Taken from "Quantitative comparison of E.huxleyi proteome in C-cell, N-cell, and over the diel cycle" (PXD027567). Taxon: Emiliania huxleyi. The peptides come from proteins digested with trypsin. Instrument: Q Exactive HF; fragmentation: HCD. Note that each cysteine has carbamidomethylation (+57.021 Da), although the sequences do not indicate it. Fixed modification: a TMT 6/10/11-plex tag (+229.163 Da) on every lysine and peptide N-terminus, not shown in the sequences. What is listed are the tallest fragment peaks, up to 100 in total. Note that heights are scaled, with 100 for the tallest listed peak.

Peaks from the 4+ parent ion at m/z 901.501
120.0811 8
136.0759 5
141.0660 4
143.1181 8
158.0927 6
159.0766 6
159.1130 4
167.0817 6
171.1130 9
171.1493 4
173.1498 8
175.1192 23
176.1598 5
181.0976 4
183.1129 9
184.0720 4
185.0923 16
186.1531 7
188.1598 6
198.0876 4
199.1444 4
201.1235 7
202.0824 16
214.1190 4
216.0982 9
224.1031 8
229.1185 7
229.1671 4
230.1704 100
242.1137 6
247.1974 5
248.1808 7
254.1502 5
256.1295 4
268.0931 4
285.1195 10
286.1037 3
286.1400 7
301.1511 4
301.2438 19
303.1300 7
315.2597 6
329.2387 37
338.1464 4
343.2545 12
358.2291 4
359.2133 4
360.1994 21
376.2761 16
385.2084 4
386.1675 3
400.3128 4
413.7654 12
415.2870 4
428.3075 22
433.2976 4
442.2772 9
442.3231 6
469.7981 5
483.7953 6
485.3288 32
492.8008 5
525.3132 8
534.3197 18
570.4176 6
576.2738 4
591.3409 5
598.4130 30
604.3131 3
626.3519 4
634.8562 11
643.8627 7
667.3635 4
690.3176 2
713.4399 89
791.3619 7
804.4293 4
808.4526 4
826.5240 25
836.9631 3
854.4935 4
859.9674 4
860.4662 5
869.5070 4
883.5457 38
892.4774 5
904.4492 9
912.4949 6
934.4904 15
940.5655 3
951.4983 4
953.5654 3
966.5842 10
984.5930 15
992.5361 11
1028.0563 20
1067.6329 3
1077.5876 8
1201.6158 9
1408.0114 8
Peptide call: VVGIDLGTTNSVVAVM(ox)EGGKPTVITNSEGQR
Confidence: 0.90
Close rivals: n/a
Modified residues: oxidation on M16 | Elemental formula: C148[13C]8H266N40[15N]2O52S | Bond coverage: 17 of 30 | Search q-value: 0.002 | Organism: Emiliania huxleyi | Measured neutral mass: 3601.975 Da | Order taken from the database: T9-E17, G19-K20, P21-V23, S27-E28, G29-Q30
Fragment ions: 141.0660 -> internal-GT-H2O, 143.1181 -> internal-GI-CO, 158.0927 -> y1-NH3+, 159.0766 -> internal-GT, 171.1130 -> internal-GI, 171.1493 -> internal-VV-CO, 175.1192 -> y1+, 183.1129 -> internal-TV-H2O, 184.0720 -> internal-NS-H2O, 198.0876 -> internal-TN-H2O, 199.1444 -> internal-VV, 201.1235 -> internal-TV, 202.0824 -> internal-NS, 216.0982 -> internal-TN, 229.1185 -> internal-ID, 230.1704 -> tag ion, 285.1195 -> internal-TNS-H2O, 286.1400 -> internal-GID, 301.1511 -> internal-NSV, 301.2438 -> a1+, 303.1300 -> internal-TNS, 329.2387 -> b1+, 360.1994 -> y3+, 385.2084 -> internal-VGID, 400.3128 -> a2+, 415.2870 -> internal-GK, 428.3075 -> b2+, 485.3288 -> b3+, 570.4176 -> a4+, 576.2738 -> y5+, 598.4130 -> b4+, 626.3519 -> internal-PTVITN, 690.3176 -> y6+, 713.4399 -> b5+, 791.3619 -> y7+, 808.4526 -> y13++, 826.5240 -> b6+, 836.9631 -> y14++, 883.5457 -> b7+, 892.4774 -> y15-H2O++, 904.4492 -> y8+, 966.5842 -> b8-H2O+, 984.5930 -> b8+, 1067.6329 -> b9-H2O+, 1201.6158 -> y11+